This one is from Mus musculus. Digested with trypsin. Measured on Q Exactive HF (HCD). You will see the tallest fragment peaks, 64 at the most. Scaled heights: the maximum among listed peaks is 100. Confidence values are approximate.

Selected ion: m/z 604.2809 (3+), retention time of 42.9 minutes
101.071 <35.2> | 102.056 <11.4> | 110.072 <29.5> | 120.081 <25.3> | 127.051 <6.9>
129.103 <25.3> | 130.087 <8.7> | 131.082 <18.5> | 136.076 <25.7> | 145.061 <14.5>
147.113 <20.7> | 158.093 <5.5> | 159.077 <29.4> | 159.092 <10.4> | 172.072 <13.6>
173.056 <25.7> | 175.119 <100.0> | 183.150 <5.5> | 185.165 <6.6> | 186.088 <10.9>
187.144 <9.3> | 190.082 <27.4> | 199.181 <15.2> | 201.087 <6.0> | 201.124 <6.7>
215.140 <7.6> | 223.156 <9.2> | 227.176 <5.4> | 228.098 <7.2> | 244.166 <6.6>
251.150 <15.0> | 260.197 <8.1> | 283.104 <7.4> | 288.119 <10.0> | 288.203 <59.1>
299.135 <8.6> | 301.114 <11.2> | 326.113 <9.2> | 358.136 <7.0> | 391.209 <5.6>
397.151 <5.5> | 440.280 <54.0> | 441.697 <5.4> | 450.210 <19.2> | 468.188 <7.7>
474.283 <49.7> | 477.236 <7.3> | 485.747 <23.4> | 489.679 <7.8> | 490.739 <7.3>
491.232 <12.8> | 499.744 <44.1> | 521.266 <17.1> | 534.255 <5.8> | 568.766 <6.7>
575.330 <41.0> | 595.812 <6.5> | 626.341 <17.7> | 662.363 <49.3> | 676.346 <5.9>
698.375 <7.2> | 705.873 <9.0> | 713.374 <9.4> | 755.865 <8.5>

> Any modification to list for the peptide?
The answer is yes: trioxidation on C11.

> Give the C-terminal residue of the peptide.
Arginine [R].

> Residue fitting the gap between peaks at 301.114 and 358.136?
A difference of 57.022 is observed; it matches glycine (G), residue mass 57.021.

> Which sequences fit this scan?
DGQGPLHHGVC[Trioxidation]STWIR (0.90)

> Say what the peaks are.
ion	m/z
y1+	175.119
y2+	288.203
y3+	474.283
y5+	662.363
b10++	499.744
y4+	575.330
immonium Q	101.071
immonium H	110.072
b2+	173.056
b9++	450.210
LH internal	251.150
a2+	145.061
b10-NH3++	491.232
b3+	301.114
GQ internal	186.088
immonium W	159.092
LH-CO internal	223.156
y13++	755.865
b3-H2O+	283.104
b10-H2O++	490.739
b4+	358.136
y1-NH3+	158.093
b9-NH3++	441.697

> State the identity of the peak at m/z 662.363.
m/z 662.363 = y5+; the last 5 residues (STWIR), charge 1+.

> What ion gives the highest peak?
m/z 175.119: y1+, the last residue (R), charge 1+.

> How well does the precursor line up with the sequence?
m/z calculated: 604.2812. Resulting error: -0.4 ppm.